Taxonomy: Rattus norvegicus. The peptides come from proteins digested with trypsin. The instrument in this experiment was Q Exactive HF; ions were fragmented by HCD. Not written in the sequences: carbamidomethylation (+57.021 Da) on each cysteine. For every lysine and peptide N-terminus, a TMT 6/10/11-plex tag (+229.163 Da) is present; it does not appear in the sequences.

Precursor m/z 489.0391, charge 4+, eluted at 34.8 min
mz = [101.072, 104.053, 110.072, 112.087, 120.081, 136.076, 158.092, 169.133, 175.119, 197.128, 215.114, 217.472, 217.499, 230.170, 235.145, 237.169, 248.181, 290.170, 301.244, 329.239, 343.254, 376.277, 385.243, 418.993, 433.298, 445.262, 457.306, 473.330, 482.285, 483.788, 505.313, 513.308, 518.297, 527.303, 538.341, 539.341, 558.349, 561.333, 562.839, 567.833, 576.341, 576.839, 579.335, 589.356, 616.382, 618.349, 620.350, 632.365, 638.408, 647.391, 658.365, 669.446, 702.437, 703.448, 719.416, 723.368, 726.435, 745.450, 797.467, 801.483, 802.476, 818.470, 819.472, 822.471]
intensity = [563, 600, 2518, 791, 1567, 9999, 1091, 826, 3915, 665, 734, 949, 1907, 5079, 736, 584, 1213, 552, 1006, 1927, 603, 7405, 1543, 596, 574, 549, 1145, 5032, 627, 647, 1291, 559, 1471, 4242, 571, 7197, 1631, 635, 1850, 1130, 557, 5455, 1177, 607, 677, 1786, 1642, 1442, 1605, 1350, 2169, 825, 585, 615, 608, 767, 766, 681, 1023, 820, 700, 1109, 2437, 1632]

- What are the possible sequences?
  KESYSVYVYK
Reliability: 99%
Lower-ranked matches: nothing close

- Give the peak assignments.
  imm Y: 136.076
tag ion: 230.170
y1: 376.277
b4^2: 483.788
b5-H2O^2: 518.297
b5^2: 527.303
y2: 539.341
b6-H2O^2: 567.833
b6^2: 576.839
y3: 638.408
b7^2: 658.365

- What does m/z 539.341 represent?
  Assignment for m/z 539.341: y2, i.e. the last 2 residues (YK), charge 1+.